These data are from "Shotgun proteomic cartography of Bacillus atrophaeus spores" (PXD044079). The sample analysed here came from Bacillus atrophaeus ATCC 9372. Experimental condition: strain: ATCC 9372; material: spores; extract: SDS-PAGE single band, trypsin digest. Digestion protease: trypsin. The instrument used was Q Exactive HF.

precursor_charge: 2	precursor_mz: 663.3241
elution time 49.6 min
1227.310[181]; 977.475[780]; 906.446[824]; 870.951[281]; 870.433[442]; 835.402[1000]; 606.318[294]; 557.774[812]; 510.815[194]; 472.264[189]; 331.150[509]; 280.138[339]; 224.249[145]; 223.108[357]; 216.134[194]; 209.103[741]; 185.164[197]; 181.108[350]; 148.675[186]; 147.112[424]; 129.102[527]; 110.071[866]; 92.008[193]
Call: NPHAAPGGWGFSK
Conf.: 0.90
Also possible: none
Elemental formula: C61H84N18O16
Calculated mass: 1324.6313 Da
Precursor mass error: +1.8 ppm
From protein: Squalene-hopene cyclase (BATR1942_08330, A0ABM5LXG9)
Protein positions: 355-367
Organism: Bacillus atrophaeus
Neutral mass: 1324.634 Da
Order taken from the database: N1-P2, P6-S12
Marked peaks: 110.071 = imm(H), 129.102 = y(1)-18, 147.112 = y(1), 181.108 = internal HA-28, 209.103 = internal HA, 216.134 = y(2)-18, 280.138 = internal HAA, 331.150 = b(3)-18, 557.774 = y(11)^2+, 835.402 = y(8), 906.446 = y(9), 977.475 = y(10)